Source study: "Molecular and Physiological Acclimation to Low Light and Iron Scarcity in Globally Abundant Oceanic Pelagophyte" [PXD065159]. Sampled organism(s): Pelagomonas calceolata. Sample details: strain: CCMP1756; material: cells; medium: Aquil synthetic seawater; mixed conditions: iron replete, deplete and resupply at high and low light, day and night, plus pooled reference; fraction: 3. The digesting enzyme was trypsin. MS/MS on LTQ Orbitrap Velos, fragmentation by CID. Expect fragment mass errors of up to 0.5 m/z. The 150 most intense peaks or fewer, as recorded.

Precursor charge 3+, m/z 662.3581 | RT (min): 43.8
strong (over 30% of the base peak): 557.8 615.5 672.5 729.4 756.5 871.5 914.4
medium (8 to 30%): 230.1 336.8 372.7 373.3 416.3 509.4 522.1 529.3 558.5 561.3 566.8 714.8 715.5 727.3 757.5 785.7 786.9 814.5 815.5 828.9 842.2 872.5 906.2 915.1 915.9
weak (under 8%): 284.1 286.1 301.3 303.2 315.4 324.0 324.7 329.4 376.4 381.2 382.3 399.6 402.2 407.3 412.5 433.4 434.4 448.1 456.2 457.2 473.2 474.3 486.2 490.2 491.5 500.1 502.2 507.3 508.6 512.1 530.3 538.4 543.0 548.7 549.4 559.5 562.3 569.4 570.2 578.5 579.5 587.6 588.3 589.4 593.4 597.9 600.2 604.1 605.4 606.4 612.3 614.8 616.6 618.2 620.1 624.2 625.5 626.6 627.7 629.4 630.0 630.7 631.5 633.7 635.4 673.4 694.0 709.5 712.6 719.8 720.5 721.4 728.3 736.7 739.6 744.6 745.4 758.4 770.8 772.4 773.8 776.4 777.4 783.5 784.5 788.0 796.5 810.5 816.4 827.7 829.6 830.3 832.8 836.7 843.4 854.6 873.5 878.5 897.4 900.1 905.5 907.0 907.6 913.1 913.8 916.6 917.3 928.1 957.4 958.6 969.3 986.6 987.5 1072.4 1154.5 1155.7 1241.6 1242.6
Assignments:
303.2,y2
756.5,y6
871.5,y7
986.6,y8
1154.5,y10
1241.6,y11
828.9,y15++
473.2,b3
629.4,b4
372.7,b5++
557.8,b9++
615.5,b10++
672.5,b11++
842.2,b14++
906.2,b15++
727.3,b5-NH3
814.5,b6-NH3
416.3,y3 or b2
529.3,y4 or y9++
785.7,y14++ or b13++
728.3,b5-NH3 isotope
757.5,y6 isotope
872.5,y7 isotope
987.5,y8 isotope
1155.7,y10 isotope
1242.6,y11 isotope
Proposed sequence: [TMT6plex]-VSGRDSPADDNIILQR [very high, 99%]
Monoisotopic mass: 1984.0541 Da
Mass error: -0.8 ppm
From protein: phosphoenolpyruvate carboxylase (PCAL00307_LOCUS21760, A0A7S4A8A7)
Location: 901-916
Taxon: Pelagomonas calceolata
Residues whose order the peaks leave open: S2-G3, P7-A8